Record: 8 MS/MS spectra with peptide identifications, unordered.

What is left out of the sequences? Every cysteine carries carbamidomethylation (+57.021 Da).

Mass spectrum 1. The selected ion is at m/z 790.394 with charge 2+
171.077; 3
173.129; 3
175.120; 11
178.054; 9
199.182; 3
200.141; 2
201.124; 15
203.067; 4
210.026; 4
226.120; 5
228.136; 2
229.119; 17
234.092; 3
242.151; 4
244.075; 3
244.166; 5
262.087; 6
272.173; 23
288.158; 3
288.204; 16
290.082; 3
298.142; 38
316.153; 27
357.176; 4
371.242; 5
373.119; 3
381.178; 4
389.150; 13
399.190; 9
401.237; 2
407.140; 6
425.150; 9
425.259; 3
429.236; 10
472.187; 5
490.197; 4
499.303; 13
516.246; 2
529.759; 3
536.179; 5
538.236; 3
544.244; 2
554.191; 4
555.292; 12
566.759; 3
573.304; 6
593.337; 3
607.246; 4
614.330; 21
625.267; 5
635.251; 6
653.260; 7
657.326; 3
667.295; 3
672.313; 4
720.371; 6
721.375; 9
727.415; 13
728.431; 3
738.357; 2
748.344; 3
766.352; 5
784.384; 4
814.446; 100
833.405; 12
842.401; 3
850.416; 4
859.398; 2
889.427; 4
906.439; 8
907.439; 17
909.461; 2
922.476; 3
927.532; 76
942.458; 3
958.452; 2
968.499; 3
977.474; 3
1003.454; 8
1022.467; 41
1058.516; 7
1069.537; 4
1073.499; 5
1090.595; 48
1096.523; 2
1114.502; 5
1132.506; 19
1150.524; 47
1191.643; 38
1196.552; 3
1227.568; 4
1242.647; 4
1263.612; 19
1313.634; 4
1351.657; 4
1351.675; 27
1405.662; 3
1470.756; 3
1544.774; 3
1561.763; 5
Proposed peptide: VECTYISIDQVPR 0.99
Protein match: Secernin-1 (SCRN1, Q12765); Location: 52-64; Residues whose order the peaks leave open: V1-E2
Peak assignments: 175.120: y(1); 272.173: y(2); 371.242: y(3); 499.303: y(4); 614.330: y(5); 727.415: y(6); 814.446: y(7); 927.532: y(8); 1090.595: y(9); 1191.643: y(10); 1351.675: y(11); 229.119: b(2); 389.150: b(3); 490.197: b(4); 653.260: b(5); 766.352: b(6); 1405.662: b(12); 472.187: b(4)-H2O; 635.251: b(5)-H2O; 748.344: b(6)-H2O; 201.124: a(2); 625.267: a(5); 738.357: a(6); 200.141: internal-QV-CO; 228.136: internal-QV; 234.092: internal-CT-CO; 244.075: internal-CT-H2O; 262.087: internal-CT; 290.082: internal-EC; 298.142: internal-SID-H2O; 316.153: internal-SID; 357.176: internal-IDQ; 407.140: internal-CTY-H2O; 425.150: internal-CTY; 429.236: internal-ISID; 538.236: internal-CTYI; 554.191: internal-ECTY

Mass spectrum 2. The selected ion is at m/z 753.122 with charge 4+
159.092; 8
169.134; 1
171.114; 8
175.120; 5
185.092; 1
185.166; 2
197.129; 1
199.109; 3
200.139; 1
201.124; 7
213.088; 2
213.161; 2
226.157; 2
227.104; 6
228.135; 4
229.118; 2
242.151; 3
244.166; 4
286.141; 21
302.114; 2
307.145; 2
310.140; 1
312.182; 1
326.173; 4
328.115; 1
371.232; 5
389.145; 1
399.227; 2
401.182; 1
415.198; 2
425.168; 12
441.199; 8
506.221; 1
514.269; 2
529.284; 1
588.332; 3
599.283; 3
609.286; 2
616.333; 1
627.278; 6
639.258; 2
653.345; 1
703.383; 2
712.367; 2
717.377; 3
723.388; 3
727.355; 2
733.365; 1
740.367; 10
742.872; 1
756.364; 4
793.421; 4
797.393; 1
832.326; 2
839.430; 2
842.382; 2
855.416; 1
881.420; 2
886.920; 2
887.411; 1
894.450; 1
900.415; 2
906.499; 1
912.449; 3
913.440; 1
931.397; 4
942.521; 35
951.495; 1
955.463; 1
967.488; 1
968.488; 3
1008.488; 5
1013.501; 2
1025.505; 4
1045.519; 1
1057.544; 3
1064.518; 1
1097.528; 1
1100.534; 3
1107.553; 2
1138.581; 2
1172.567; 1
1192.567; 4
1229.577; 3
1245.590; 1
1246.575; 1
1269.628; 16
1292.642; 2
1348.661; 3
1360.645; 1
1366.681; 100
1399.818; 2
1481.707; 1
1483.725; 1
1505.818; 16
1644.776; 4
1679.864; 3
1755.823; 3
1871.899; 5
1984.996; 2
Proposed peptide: GLDIPEVDWIVQYDPPDDPKEYIHR 0.99
Protein match: ATP-dependent RNA helicase DDX18 (DDX18, Q9NVP1); Location: 488-512; Residues whose order the peaks leave open: G1-L2, P5-D8, P19-K20, Y22-I23
Peak assignments: 175.120: y(1); 312.182: y(2); 588.332: y(4); 717.377: y(5); 942.521: y(7); 1057.544: y(8); 529.284: y(8) 2+; 1172.567: y(9); 1269.628: y(10); 1366.681: y(11); 1481.707: y(12); 1644.776: y(13); 886.920: y(14) 2+; 1871.899: y(15); 1984.996: y(16); 171.114: b(2); 286.141: b(3); 399.227: b(4); 839.430: b(8); 1025.505: b(9); 1138.581: b(10); 1755.823: y(14)-NH3; 371.232: a(4); 185.092: internal-DP-CO; 185.166: internal-IV-CO; 199.109: internal-PE-CO; 200.139: internal-VQ-CO; 201.124: internal-LD-CO; 213.088: internal-DP; 213.161: internal-IV; 226.157: internal-PK; 227.104: internal-PE; 228.135: internal-VQ; 229.118: internal-LD; 302.114: internal-DW; 310.140: internal-DPP; 326.173: internal-DIP; 328.115: internal-PDD; 401.182: internal-VDW; 415.198: internal-DWI; 425.168: internal-DPPD; 441.199: internal-PEVD; 514.269: internal-VDWI; 627.278: internal-PEVDW; 740.367: internal-PEVDWI; 159.092: Imm-W

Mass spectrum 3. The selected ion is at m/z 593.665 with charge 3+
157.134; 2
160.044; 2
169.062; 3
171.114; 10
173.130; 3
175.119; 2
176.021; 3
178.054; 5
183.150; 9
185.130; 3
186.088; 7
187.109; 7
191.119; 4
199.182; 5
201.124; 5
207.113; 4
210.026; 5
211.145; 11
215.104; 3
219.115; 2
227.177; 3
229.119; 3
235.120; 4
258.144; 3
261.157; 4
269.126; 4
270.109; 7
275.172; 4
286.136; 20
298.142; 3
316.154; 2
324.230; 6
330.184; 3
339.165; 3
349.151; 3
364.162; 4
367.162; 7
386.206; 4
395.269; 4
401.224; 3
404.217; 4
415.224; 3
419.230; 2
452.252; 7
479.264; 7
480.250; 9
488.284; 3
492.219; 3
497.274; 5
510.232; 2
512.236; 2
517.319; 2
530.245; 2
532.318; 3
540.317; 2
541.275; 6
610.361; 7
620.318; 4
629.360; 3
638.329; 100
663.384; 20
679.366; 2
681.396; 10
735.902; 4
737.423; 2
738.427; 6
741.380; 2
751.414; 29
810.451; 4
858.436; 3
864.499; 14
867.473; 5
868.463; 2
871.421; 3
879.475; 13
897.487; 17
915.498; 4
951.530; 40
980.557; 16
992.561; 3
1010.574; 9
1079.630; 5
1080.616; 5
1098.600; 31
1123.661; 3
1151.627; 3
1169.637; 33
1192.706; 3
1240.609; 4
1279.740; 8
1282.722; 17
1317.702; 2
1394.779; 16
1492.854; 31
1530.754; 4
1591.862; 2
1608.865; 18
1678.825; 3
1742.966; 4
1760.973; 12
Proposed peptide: QGTPLIAFSLLPHEQK 0.99
Protein match: Pre-rRNA-processing protein TSR1 homolog (TSR1, Q2NL82); Location: 575-590; Residues whose order the peaks leave open: Q1-G2, P4-L5, Q15-K16
Peak assignments: 275.172: y(2); 404.217: y(3); 541.275: y(4); 638.329: y(5); 751.414: y(6); 864.499: y(7); 951.530: y(8); 1098.600: y(9); 1169.637: y(10); 1282.722: y(11); 1492.854: y(13); 186.088: b(2); 497.274: b(5); 610.361: b(6); 681.396: b(7); 915.498: b(9); 258.144: y(2)-NH3; 386.206: y(3)-H2O; 620.318: y(5)-H2O; 1151.627: y(10)-H2O; 738.427: y(13)-NH3 2+; 169.062: b(2)-NH3; 269.126: b(3)-H2O; 270.109: b(3)-NH3; 367.162: b(4)-NH3; 479.264: b(5)-H2O; 480.250: b(5)-NH3; 663.384: b(7)-H2O; 810.451: b(8)-H2O; 897.487: b(9)-H2O; 1010.574: b(10)-H2O; 1123.661: b(11)-H2O; 157.134: internal-IA-CO; 173.130: internal-SL-CO; 183.150: internal-PL-CO; 185.130: internal-IA; 191.119: internal-AF-CO; 199.182: internal-LI-CO; 201.124: internal-SL; 211.145: internal-PL; 219.115: internal-AF; 227.177: internal-LI; 235.120: internal-PH; 324.230: internal-PLI; 364.162: internal-PHE; 395.269: internal-PLIA; 419.230: internal-IAFS; 492.219: internal-PHEQ

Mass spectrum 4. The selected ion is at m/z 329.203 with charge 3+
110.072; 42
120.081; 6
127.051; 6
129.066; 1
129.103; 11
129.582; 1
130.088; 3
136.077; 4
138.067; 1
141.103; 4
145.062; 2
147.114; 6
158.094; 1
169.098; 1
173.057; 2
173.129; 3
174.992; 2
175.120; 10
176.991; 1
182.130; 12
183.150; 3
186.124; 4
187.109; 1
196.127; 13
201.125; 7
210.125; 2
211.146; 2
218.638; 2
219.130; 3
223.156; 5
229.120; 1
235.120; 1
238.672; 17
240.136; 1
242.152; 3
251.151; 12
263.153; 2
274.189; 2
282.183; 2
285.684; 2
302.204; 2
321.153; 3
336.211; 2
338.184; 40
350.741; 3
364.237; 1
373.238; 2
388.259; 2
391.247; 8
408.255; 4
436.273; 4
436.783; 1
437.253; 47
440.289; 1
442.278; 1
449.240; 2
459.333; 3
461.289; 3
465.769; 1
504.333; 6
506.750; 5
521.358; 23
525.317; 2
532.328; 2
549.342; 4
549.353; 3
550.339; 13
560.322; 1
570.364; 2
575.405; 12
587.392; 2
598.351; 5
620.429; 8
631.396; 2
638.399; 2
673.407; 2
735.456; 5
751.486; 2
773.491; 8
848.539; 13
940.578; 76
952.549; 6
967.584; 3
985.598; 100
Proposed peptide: HPLLHIQK 0.90
Protein match: Endoplasmic reticulum resident protein 44 (ERP44, Q9BS26); Location: 306-313; Residues whose order the peaks leave open: I6-Q7
Peak assignments: 147.114: y(1); 388.259: y(3); 525.317: y(4); 638.399: y(5); 751.486: y(6); 848.539: y(7); 235.120: b(2); 461.289: b(4); 598.351: b(5); 129.103: y(1)-H2O; 130.088: y(1)-NH3; 985.598: precursor; 110.072: Imm-H

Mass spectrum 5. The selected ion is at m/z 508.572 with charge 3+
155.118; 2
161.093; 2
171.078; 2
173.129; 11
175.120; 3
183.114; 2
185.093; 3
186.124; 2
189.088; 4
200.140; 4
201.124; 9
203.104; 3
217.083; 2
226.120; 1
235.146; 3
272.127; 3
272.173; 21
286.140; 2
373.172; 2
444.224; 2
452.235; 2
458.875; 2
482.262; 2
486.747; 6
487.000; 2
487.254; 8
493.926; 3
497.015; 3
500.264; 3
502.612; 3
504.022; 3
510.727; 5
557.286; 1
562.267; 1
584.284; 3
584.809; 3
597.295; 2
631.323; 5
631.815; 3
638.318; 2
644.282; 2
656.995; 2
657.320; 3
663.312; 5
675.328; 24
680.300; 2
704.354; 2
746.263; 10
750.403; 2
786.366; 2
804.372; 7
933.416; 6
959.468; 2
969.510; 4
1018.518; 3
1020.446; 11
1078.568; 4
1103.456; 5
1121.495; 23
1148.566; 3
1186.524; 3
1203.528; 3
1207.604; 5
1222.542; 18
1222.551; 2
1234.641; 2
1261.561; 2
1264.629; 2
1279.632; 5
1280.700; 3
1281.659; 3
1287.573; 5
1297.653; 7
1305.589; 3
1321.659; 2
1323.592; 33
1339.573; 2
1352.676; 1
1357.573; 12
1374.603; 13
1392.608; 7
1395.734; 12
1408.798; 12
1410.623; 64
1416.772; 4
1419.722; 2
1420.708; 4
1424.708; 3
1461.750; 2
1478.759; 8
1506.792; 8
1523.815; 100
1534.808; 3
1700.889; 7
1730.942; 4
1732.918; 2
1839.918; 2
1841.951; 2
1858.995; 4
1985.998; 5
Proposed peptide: ISTTTSEEPCRDK 0.99
Protein match: T-box transcription factor TBX3 (TBX3, O15119); Location: 395-407; Residues whose order the peaks leave open: P9-K13
Peak assignments: 675.328: y(5); 804.372: y(6); 933.416: y(7); 1020.446: y(8); 510.727: y(8) 2+; 1121.495: y(9); 1222.542: y(10); 1323.592: y(11); 1410.623: y(12); 201.124: b(2); 657.320: y(5)-H2O; 786.366: y(6)-H2O; 1305.589: y(11)-H2O; 1392.608: y(12)-H2O; 183.114: b(2)-H2O; 680.300: b(12)-H2O 2+; 173.129: a(2)

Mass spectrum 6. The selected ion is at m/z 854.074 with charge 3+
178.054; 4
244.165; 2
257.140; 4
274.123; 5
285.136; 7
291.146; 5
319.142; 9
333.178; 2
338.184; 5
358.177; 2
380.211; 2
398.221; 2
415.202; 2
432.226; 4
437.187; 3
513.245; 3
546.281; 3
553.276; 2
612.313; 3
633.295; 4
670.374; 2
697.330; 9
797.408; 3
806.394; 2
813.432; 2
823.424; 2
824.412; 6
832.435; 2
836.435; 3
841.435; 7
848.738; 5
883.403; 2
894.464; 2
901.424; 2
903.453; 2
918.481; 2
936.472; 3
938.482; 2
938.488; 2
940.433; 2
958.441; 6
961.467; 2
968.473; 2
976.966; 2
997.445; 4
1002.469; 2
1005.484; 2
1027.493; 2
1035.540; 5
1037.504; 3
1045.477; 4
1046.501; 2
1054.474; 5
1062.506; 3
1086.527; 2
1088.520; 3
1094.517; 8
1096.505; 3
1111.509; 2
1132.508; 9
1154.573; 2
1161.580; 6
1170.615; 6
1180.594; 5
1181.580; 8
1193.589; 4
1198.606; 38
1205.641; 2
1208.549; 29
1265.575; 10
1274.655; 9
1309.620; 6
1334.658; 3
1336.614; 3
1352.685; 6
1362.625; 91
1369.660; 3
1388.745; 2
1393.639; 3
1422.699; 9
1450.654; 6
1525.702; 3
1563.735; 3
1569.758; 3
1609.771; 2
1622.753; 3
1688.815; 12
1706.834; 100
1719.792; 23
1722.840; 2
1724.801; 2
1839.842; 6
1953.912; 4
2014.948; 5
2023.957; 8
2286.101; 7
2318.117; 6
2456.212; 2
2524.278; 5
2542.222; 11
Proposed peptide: QNFRPPTPPYPGPGGGGWGSGSSFR 0.99
Protein match: M-phase-specific PLK1-interacting protein (MPLKIP, Q8TAP9); Location: 4-28; Residues whose order the peaks leave open: Q1-N2, F3-R4, P5-T7, P13-G14, G19-S20, G21-R25
Peak assignments: 553.276: y(5); 697.330: y(7); 883.403: y(8); 940.433: y(9); 997.445: y(10); 1054.474: y(11); 1208.549: y(13); 1265.575: y(14); 633.295: y(14) 2+; 1362.625: y(15); 1525.702: y(16); 1622.753: y(17); 1719.792: y(18); 2014.948: y(21); 2318.117: y(23); 546.281: b(4); 841.435: b(7); 938.482: b(8); 1035.540: b(9); 1198.606: b(10); 1352.685: b(12); 823.424: b(7)-H2O; 824.412: b(7)-NH3; 1180.594: b(10)-H2O; 1181.580: b(10)-NH3; 1334.658: b(12)-H2O; 1170.615: a(10); 358.177: internal-PPY; 415.202: internal-PYPG

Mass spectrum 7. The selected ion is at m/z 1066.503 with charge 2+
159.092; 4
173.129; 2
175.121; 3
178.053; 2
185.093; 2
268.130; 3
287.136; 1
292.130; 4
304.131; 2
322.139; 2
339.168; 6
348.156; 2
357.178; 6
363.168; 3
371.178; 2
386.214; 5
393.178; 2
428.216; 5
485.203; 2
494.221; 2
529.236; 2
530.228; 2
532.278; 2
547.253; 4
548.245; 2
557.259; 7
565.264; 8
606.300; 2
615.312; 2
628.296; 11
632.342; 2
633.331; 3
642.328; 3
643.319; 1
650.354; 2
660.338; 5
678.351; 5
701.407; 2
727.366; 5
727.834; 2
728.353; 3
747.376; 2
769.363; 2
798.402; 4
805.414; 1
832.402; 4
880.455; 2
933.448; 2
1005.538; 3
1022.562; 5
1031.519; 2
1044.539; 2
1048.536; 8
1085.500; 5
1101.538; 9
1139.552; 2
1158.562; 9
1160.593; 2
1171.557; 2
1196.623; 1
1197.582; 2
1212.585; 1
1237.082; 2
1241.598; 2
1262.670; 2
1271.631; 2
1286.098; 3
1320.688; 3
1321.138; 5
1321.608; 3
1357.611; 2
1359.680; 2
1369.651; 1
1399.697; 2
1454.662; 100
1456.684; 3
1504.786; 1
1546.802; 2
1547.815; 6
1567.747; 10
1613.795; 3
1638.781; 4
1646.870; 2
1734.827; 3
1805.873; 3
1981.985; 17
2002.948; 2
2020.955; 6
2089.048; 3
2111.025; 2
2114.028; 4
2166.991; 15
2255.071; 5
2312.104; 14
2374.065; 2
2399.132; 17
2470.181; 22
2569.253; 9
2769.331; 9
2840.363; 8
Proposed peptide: TTYQALPCLPSMYGYPNR 0.99
Protein match: Coatomer subunit alpha (COPA, P53621); Location: 968-985; Residues whose order the peaks leave open: T1-Q4, L9-M12, G14-Y15, P16-N17
Peak assignments: 175.121: y(1); 386.214: y(3); 606.300: y(5); 769.363: y(6); 1197.582: y(10); 1357.611: y(11); 1454.662: y(12); 727.834: y(12) 2+; 1567.747: y(13); 1638.781: y(14); 494.221: b(4); 565.264: b(5); 678.351: b(6); 185.093: b(2)-H2O; 348.156: b(3)-H2O; 547.253: b(5)-H2O; 548.245: b(5)-NH3; 660.338: b(6)-H2O; 650.354: a(6); 363.168: internal-YQA; 371.178: internal-LPC; 393.178: internal-TYQ

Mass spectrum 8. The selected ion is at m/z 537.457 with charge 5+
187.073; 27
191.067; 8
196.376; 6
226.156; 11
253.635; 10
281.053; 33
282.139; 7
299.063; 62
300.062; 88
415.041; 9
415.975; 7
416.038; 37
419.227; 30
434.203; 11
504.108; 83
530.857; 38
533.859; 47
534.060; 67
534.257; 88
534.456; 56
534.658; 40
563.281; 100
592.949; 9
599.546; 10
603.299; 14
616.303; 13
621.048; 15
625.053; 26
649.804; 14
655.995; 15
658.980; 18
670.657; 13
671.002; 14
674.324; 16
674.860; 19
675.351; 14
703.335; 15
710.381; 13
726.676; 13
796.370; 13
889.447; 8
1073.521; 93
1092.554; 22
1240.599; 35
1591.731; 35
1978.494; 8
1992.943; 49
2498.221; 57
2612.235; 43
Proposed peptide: ADSHKEQAPKPSEQKDSEQGSGQSK 0.90
Protein match: Protein PRRC2B (PRRC2B, Q5JSZ5); Location: 1711-1735; Residues whose order the peaks leave open: S3-Q7, P9-K10, P11-E13, Q14-D16, S17-E18, G22-K25
Peak assignments: 419.227: y(4); 253.635: y(5) 2+; 563.281: y(6); 282.139: y(6) 2+; 1591.731: y(15); 2612.235: y(24); 187.073: b(2); 796.370: b(7); 434.203: b(8) 2+; 1092.554: b(10); 703.335: b(13) 2+; 592.949: b(16) 3+; 1992.943: b(18); 726.676: b(20) 3+; 674.324: y(7)-NH3; 1240.599: y(23)-NH3 2+; 533.859: precursor-H2O 5+; 534.060: precursor-NH3 5+; 534.257: precursor-NH3 5+ isotope; 534.456: precursor-NH3 5+ 2nd isotope; 534.658: precursor-NH3 5+ 3rd isotope

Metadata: Species: Homo sapiens. Cleavage enzyme: trypsin. The peptides were measured on Orbitrap Exploris 480. Fragments with a clear isotope pattern were recalculated as singly charged ions.